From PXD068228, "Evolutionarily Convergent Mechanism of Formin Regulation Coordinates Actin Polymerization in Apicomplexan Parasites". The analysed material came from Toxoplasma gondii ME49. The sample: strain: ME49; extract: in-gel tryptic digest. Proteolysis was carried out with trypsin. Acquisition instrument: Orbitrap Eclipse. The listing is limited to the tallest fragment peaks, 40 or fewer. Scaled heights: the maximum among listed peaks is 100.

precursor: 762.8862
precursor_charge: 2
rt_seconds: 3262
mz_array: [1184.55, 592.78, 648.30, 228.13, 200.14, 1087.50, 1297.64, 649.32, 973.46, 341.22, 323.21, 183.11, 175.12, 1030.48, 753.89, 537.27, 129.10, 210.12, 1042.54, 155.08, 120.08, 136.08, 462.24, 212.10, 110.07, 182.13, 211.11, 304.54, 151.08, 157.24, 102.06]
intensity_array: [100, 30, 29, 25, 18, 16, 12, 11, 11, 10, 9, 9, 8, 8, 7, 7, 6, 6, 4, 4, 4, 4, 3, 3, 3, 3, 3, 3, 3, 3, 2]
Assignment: QVLPGGPLDGTGEER
Confidence: 99%
Elemental formula: C64H105N19O24
Monoisotopic mass: 1523.7580 Da
Share of listed intensity explained: 86%
Bonds covered: 7 of 14
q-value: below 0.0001
Protein: Histone lysine methyltransferase, SET, putative (TGME49_292170, S8F0I2)
Protein positions: 46-60
Organism: Toxoplasma gondii
Precursor neutral mass: 1523.758 Da
Residues whose order the peaks leave open: Q1-V2, P7-D9, G10-E14
Fragment ions: E immonium at 102.06, int. PG at 155.08, y1 at 175.12, a2 at 200.14, b2-H2O at 210.12, b2-NH3 at 211.11, int. PGG at 212.10, b2 at 228.13, b3-H2O at 323.21, b3 at 341.22, int. PGGPLD at 537.27, y12++ at 592.78, y6 at 648.30, y13++ at 649.32, y9 at 973.46, y10 at 1030.48, y11 at 1087.50, y12 at 1184.55, y13 at 1297.64